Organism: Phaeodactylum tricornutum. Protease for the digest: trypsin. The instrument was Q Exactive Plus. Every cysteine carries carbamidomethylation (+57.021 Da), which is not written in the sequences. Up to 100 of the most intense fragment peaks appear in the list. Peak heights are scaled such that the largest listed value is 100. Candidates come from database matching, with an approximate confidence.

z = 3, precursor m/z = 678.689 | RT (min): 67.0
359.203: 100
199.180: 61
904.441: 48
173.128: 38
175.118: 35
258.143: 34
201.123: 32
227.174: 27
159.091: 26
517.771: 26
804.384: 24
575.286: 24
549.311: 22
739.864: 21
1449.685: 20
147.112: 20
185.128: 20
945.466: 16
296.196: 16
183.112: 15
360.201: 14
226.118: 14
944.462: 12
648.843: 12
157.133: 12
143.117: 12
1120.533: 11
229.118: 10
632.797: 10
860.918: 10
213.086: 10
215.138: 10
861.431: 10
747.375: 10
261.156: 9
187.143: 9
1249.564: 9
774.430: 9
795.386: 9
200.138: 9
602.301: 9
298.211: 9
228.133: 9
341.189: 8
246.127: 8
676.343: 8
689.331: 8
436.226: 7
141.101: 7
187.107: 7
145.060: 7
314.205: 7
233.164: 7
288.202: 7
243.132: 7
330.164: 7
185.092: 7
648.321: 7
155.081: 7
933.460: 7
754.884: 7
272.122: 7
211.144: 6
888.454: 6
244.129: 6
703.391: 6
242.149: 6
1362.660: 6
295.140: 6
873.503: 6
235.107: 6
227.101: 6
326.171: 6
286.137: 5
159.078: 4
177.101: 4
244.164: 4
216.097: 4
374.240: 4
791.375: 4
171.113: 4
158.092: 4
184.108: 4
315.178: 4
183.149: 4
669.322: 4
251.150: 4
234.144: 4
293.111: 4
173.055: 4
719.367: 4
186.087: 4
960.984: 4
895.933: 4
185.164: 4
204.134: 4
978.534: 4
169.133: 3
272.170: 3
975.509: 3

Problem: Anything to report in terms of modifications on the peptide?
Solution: Negative.

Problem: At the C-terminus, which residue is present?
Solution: R, arginine.

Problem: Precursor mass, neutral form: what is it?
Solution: 2033.045 Da, from (m/z − 1.00728) × 3.

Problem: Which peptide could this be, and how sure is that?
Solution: LLSLETLDDAFSVRDPSR, almost certain, 99%

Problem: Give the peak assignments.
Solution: [(175.118, "y1"), (359.203, "y3"), (517.771, "y9(2+)"), (575.286, "y10(2+)"), (632.797, "y11(2+)"), (739.864, "y13(2+)"), (804.384, "y14(2+)"), (860.918, "y15(2+)"), (904.441, "y16(2+)"), (960.984, "y17(2+)"), (227.174, "b2"), (314.205, "b3"), (158.092, "y1-NH3"), (341.189, "y3-H2O"), (795.386, "y14-H2O(2+)"), (895.933, "y16-NH3(2+)"), (296.196, "b3-H2O"), (199.180, "a2"), (330.164, "internal SLE")]